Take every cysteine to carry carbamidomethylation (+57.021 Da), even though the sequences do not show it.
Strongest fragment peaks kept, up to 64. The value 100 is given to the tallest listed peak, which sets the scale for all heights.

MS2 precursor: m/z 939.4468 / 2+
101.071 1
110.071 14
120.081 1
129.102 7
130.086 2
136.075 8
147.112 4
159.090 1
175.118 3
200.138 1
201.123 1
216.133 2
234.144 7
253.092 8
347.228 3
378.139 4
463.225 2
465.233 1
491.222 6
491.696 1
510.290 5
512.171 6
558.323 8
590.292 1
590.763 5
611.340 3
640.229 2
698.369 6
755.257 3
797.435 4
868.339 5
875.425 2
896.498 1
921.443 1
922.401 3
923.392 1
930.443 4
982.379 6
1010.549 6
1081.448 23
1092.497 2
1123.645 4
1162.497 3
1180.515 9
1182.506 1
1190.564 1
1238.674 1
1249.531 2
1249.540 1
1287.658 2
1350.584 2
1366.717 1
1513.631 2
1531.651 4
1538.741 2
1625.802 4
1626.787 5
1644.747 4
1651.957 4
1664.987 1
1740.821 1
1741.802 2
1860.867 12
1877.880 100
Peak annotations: 147.11: y1 +K, 234.14: y2 +S, 347.23: y3 +I, 510.29: y4 +Y, 611.34: y5 +T, 698.37: y6 +S, 797.44: y7 +V, 896.50: y8 +V, 1010.55: y9 +N, 1123.65: y10 +I, 1366.72: y12 +QD, 1625.80: y15 +SGD, 1740.82: y16 +D, 253.09: b2 +HD, 512.17: b5 +SGD, 640.23: b6 +Q, 755.26: b7 +D, 868.34: b8 +I, 982.38: b9 +N, 491.70: b9++, 1081.45: b10 +V, 1180.52: b11 +V, 590.76: b11++, 1531.65: b14 +STY, 1644.75: b15 +I, 129.10: y1-H2O, 130.09: y1-NH3, 216.13: y2-H2O, 1162.50: b11-H2O, 1249.54: b12-H2O, 1350.58: b13-H2O, 1513.63: b14-H2O, 930.44: p-H2O++, 1877.88: p, 201.12: int(IS), 465.23: int(STYI), 101.07: Imm-Q, 110.07: Imm-H, 136.08: Imm-Y
Potential peptides:
  HDSGDQDINVVSTYISK | confident
Modified residues: none
Elemental formula: C79H124N22O31
Monoisotopic mass: 1876.8803 Da
Precursor error: -0.7 ppm
Intensity explained: 80%
Backbone bonds with an ion: 14 of 16
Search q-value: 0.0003
Source protein: 5'-nucleotidase (NT5E, P21589)
Order not shown by the fragments: S3-D5

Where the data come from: Biological source: Homo sapiens. Digestion was done with trypsin. Run on Q Exactive. Fragments with a clear isotope pattern were recalculated as singly charged ions.